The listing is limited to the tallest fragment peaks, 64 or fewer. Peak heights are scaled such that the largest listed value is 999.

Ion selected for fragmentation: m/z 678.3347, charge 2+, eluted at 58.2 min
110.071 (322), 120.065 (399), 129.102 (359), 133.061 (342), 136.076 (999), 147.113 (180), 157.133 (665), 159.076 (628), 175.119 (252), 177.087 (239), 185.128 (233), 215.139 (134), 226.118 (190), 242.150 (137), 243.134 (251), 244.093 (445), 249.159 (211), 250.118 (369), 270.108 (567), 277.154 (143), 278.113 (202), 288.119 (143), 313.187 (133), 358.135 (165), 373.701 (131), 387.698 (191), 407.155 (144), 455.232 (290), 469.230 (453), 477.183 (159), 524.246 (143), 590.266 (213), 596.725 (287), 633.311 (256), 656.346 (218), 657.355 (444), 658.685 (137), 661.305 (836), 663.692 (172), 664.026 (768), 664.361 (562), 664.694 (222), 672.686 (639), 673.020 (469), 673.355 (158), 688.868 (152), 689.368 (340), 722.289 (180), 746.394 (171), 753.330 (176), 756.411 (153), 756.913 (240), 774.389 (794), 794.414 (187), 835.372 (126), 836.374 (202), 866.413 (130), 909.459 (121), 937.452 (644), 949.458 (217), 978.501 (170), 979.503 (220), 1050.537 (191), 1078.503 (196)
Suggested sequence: ALSDHHIYLEGT
Chance of being right: 0.99
Modified residues: none; Elemental formula: C60H90N16O20; Calculated monoisotopic mass: 1354.6517 Da; Precursor error: +2.3 ppm; Matched intensity: 39%; Cleavages seen: 8 of 11; Protein's organism: Bos taurus
Annotation:
110.071 322 imm H
120.065 399 y(1)
129.102 359 ?
133.061 342 ?
136.076 999 imm Y
147.113 180 ?
157.133 665 a(2)
159.076 628 y(2)-H2O
175.119 252 ?
177.087 239 y(2)
185.128 233 b(2)
215.139 134 ?
226.118 190 ?
242.150 137 ?
243.134 251 ?
244.093 445 ?
249.159 211 ?
250.118 369 ?
270.108 567 ?
277.154 143 ?
278.113 202 ?
288.119 143 y(3)-H2O
313.187 133 ?
358.135 165 ?
373.701 131 ?
387.698 191 b(7)²⁺
407.155 144 ?
455.232 290 ?
469.230 453 b(8)²⁺
477.183 159 internal SDHH
524.246 143 b(5)
590.266 213 ?
596.725 287 ?
633.311 256 a(6)
656.346 218 ?
657.355 444 ?
658.685 137 ?
661.305 836 b(6)
663.692 172 ?
664.026 768 ?
664.361 562 ?
664.694 222 ?
672.686 639 ?
673.020 469 ?
673.355 158 ?
688.868 152 ?
689.368 340 ?
722.289 180 ?
746.394 171 a(7)
753.330 176 ?
756.411 153 ?
756.913 240 ?
774.389 794 b(7)
794.414 187 ?
835.372 126 ?
836.374 202 ?
866.413 130 ?
909.459 121 a(8)
937.452 644 b(8)
949.458 217 ?
978.501 170 ?
979.503 220 ?
1050.537 191 b(9)
1078.503 196 ?

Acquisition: The sample material stems from Bos taurus. Recorded for this sample: material: rod outer segment membranes. For digestion, trypsin was used. Instrument: Orbitrap Exploris 480; fragmentation: HCD.